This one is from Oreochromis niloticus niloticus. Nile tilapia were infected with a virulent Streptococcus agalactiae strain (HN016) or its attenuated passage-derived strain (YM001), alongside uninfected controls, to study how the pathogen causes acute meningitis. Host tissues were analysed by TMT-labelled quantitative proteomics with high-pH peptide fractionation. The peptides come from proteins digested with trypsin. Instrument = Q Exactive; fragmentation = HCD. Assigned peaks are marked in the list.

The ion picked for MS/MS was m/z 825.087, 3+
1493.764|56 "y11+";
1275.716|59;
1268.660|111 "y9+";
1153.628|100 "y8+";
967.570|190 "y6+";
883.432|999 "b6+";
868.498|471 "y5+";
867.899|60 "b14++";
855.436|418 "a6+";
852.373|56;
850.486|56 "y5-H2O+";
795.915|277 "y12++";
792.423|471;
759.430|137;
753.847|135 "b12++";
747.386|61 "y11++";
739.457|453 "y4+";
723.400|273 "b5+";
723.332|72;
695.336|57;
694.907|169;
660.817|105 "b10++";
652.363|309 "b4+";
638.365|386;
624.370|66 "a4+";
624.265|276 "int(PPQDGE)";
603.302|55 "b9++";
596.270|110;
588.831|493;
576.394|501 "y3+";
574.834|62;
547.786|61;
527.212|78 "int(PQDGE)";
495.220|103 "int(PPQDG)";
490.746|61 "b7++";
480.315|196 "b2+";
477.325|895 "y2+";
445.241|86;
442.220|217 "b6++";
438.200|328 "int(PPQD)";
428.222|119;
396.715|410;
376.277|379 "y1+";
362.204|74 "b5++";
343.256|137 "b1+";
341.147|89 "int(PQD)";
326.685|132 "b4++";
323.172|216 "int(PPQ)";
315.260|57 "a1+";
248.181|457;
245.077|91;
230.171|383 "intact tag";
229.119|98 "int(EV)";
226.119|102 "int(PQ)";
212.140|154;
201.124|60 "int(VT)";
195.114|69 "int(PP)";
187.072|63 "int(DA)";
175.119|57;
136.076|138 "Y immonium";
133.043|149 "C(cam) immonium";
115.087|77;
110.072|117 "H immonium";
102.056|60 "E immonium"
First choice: (tmt)-LHGDAC(cam)PPQDGEVEYVTK(tmt)
Probability: 99%
Could also be: nothing close
Mods: a TMT 6/10/11-plex tag on the N-terminus, carbamidomethylation on C6 and a TMT 6/10/11-plex tag on K18 | Share of listed intensity explained: 72% | Bond coverage: 14 of 17 | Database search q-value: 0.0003 | From protein: Uncharacterized LOC100710899 (si:dkey-250d21.1, A0A669CX50) | Organism: Oreochromis niloticus | Order not shown by the fragments: G3-D4, P8-Q9, G11-E12